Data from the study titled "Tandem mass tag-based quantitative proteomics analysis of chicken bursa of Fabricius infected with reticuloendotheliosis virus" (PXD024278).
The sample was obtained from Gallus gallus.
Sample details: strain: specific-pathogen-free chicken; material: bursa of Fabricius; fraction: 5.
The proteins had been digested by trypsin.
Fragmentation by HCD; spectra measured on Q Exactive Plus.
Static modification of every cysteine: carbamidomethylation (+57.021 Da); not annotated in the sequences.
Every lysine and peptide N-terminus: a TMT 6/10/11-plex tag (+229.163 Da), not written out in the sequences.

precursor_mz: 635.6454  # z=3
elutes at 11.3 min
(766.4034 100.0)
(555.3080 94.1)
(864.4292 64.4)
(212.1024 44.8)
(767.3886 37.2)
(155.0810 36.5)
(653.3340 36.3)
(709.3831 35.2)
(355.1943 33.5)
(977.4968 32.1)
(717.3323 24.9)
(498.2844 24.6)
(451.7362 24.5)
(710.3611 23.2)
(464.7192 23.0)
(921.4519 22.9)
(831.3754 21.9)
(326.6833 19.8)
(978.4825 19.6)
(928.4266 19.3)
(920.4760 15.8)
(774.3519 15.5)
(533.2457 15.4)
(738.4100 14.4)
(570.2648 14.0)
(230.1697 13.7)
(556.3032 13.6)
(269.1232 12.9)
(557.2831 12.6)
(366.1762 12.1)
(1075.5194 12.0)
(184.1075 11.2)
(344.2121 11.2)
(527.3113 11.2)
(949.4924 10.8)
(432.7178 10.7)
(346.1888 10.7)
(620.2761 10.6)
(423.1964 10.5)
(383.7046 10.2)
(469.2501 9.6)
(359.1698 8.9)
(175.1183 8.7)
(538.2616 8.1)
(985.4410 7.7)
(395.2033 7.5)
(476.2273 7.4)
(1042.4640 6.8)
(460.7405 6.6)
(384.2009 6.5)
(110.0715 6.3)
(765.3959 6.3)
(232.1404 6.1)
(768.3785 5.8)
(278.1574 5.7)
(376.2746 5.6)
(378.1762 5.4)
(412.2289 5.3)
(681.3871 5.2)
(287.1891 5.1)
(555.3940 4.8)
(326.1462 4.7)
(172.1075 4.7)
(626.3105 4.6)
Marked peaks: [(155.0810, "int. GP"), (175.1183, "y1"), (212.1024, "int. GPG"), (230.1697, "whole tag"), (232.1404, "y2"), (269.1232, "int. GPGG"), (287.1891, "b1"), (344.2121, "b2"), (359.1698, "y7++"), (366.1762, "int. PGGPG"), (412.2289, "y4-CH4SO"), (423.1964, "int. PGGPGG"), (432.7178, "y10-CH4SO++"), (464.7192, "y10++"), (469.2501, "y5-CH4SO"), (476.2273, "y4"), (498.2844, "b4"), (527.3113, "a5"), (533.2457, "y5"), (538.2616, "y13-CH4SO++"), (555.3080, "b5"), (570.2648, "y13++"), (620.2761, "y6"), (653.3340, "y7-CH4SO"), (681.3871, "a7"), (709.3831, "b7"), (717.3323, "y7"), (738.4100, "a8"), (766.4034, "b8"), (774.3519, "y8"), (831.3754, "y9"), (864.4292, "y10-CH4SO"), (920.4760, "b10"), (921.4519, "y11-CH4SO"), (928.4266, "y10"), (977.4968, "b11"), (985.4410, "y11"), (1042.4640, "y12"), (1075.5194, "y13-CH4SO")]
Interpretation: GGPGGPGGPGGPGGPSGPM[+15.9949]GR
Posterior probability: 99%
Runners-up: none in contention
PTMs: oxidation on M19; Theoretical neutral mass: 1903.9162 Da; Precursor mass error: -1.0 ppm; Intensity explained: 74%; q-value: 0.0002; Observed mass: 1903.914 Da